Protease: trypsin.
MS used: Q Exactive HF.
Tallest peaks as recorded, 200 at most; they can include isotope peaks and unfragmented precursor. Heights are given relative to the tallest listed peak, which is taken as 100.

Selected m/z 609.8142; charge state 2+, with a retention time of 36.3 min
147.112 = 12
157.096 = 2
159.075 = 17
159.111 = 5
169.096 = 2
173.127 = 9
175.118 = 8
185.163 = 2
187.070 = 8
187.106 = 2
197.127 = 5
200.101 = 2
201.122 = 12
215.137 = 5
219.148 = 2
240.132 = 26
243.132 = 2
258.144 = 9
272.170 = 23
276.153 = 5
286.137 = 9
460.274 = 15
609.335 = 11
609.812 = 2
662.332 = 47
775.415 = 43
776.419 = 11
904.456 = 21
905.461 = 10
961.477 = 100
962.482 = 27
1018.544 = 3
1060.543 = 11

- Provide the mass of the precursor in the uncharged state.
  The calculation (m/z − 1.00728) × 2 returns 1217.614 Da.

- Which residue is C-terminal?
  The residue is lysine (K).

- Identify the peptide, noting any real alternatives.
  ASVGEISDALEK
P(correct): 99%

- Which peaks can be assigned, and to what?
  y1+ at 147.112, internal VG at 157.096, b2+ at 159.075, internal SV-CO at 159.111, internal SV-H2O at 169.096, internal IS-CO at 173.127, internal GE at 187.070, internal SV at 187.106, internal IS at 201.122, internal EI-CO at 215.137, b3-H2O+ at 240.132, internal EI at 243.132, b3+ at 258.144, y2+ at 276.153, internal VGE at 286.137, y4+ at 460.274, prec++ at 609.812, y6+ at 662.332, y7+ at 775.415, y7+ isotope at 776.419, y8+ at 904.456, y8+ isotope at 905.461, y9+ at 961.477, y9+ isotope at 962.482, y10+ at 1060.543

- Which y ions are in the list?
  y1, y2, y4, y6, y7, y8, y9 and y10.